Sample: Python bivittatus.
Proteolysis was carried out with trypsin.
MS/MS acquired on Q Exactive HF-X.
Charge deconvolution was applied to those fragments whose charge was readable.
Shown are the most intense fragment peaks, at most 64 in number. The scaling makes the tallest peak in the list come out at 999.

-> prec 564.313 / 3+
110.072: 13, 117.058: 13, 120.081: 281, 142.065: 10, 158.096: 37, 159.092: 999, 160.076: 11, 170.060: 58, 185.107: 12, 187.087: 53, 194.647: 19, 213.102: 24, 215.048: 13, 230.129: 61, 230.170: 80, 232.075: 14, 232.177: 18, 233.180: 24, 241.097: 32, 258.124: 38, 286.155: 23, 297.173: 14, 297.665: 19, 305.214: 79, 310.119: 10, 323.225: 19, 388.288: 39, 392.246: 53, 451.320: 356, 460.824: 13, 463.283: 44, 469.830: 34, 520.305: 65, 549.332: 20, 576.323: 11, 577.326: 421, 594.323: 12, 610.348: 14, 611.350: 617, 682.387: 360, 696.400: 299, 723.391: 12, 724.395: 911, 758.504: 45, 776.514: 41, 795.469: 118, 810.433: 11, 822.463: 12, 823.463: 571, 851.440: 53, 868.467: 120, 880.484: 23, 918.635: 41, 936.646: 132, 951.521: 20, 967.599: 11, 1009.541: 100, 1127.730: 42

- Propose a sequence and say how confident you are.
  (tmtpro)-SAGGFVWAC(cam)K(tmtpro) [99%]

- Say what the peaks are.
  159.092: imm W
724.395: b5
611.350: y2
823.463: b6
577.326: b4
682.387: y3
451.320: y1
696.400: a5
120.081: imm F
868.467: y4
795.469: a6
1009.541: b7
305.214: cleaved tag
520.305: b3
230.129: internal WA-CO
392.246: b1
851.440: y4-NH3
463.283: b2
258.124: internal WA
286.155: internal VW
549.332: a4
297.665: y2-NH3++
232.075: internal AC(cam)
594.323: y2-NH3

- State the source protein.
  Isocitrate dehydrogenase [NADP] (IDH2, A0A9F2R1W4), residues 248 to 257.

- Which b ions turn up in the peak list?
  b1, b2, b3, b4, b5, b6 and b7.

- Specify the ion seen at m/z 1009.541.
  Identity of m/z 1009.541: b7 - the first 7 residues (SAGGFVW), charge 1+.